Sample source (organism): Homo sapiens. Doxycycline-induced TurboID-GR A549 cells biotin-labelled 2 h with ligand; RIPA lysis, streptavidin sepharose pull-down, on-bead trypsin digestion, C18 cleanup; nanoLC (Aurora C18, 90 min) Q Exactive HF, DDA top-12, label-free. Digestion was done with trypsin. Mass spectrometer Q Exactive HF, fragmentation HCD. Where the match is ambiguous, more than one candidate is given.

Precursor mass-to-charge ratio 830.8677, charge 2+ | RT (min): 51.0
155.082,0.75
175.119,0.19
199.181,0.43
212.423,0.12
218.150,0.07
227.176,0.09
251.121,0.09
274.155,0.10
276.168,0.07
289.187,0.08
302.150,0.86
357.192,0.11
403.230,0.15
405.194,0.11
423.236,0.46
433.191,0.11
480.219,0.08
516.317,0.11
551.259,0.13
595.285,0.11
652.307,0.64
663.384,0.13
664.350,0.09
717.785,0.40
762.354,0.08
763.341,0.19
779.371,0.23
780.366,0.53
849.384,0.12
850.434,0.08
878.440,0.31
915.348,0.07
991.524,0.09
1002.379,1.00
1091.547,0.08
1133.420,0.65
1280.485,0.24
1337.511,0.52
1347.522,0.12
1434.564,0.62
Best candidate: IIPGFMC[Cysteinyl]QGGDFTR
Match probability: 0.90
Close rivals: none
Modifications: cysteinylation on C7; Formula: C71H109N19O21S3; Explained intensity: 76%; Observed mass: 1659.721 Da; Order taken from the database: G10-D11
Ions assigned: internal PG at 155.082 | y1 at 175.119 | a2 at 199.181 | b2 at 227.176 | y2 at 276.168 | internal PGF at 302.150 | y3 at 423.236 | internal PGFM at 433.191 | y5 at 595.285 | y6 at 652.307 | y12++ at 717.785 | y7-H2O at 762.354 | y7-NH3 at 763.341 | y7 at 780.366 | y8 at 1002.379 | y9 at 1133.420 | y10 at 1280.485 | y11 at 1337.511 | y12 at 1434.564